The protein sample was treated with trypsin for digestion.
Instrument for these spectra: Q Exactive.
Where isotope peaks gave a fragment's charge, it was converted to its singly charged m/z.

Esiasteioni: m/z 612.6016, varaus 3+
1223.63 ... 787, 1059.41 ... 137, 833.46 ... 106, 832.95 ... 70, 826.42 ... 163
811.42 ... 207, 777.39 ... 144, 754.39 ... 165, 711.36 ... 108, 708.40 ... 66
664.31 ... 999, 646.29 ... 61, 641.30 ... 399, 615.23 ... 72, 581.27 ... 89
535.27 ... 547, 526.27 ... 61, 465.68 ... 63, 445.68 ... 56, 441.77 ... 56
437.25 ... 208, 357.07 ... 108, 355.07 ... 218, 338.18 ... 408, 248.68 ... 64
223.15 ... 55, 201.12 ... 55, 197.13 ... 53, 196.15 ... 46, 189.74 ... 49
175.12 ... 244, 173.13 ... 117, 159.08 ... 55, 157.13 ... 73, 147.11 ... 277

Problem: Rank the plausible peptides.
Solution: SIHDQM[Oxidation]SDEIETC[Carbamidomethyl]VR, 99%

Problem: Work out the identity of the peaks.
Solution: 173.13 [a2], 175.12 [y1], 201.12 [b2], 338.18 [b3], 465.68 [b8^2], 535.27 [y4], 581.27 [b5], 646.29 [y5-18], 664.31 [y5], 777.39 [y6], 1059.41 [b9]